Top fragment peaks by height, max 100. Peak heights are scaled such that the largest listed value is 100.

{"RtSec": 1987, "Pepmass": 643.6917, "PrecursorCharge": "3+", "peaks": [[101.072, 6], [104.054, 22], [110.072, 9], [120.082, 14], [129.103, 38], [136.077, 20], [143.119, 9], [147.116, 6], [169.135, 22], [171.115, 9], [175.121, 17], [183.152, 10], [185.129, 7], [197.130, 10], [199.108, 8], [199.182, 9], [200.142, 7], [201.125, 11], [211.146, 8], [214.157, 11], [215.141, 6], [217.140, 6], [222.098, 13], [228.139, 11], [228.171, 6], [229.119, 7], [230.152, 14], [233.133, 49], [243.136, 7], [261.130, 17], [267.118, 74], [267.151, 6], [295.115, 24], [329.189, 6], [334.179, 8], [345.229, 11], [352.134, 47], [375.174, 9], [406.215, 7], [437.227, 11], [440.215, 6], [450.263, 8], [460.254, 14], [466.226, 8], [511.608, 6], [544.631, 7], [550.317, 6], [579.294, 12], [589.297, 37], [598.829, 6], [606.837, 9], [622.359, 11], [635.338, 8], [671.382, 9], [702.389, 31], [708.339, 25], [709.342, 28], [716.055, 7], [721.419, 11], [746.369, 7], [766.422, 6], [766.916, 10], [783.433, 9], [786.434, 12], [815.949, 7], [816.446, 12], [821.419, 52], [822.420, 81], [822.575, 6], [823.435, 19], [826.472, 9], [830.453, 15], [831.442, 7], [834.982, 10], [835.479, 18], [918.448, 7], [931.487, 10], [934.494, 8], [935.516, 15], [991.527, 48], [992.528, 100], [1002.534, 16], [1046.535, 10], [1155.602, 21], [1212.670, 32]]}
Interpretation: M(+15.99)INITKPIATQIEDAVR
Match probability: 99%
Also possible: none
Modified residues: oxidation on M1 | Error: +6.8 ppm | Matched intensity: 27% | From protein: Class I SAM-dependent methyltransferase (C3Y92_20080, A0A4P6HRT5) | Observed mass: 1928.053 Da | Stretches of unproven order: M1-I2, P7-I8, I12-E13, A15-V16
Peak labels: y1 = 175.121, y3 = 345.229, y4 = 460.254, y6 = 702.389, y7 = 830.453, y8 = 931.487, y9 = 1002.534, y11 = 1212.670, y11^2+ = 606.837, y13^2+ = 721.419, y15^2+ = 834.982, b2 = 261.130, b3 = 375.174, b5 = 589.297, b10^2+ = 550.317, y15-NH3^2+ = 826.472, b2-CH4SO = 197.130, a2 = 233.133, precursor-CH4SO^3+ = 622.359, Imm-Q = 101.072, Imm-M = 104.054, y15^2+ isotope = 835.479
Apparently also in the isolation window: MYGILEEQFR, charge 2, m/z 643.32; its peaks: b2 = 295.115, b3 = 352.134, y4 = 579.294, y5 = 708.339, y6 = 821.419, y8 = 991.527

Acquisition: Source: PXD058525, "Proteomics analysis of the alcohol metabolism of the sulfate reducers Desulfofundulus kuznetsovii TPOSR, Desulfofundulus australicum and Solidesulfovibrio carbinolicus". Conditions of this sample: material: cells; genotype: wild type; treatment: electron donor: methanol; dose: 20 mM; medium: sulfate basal medium with cobalt and vitamin B12; time: mid-exponential phase. Peptides were generated by digestion with trypsin. The spectra come from Orbitrap Exploris 480, and fragmentation was by HCD.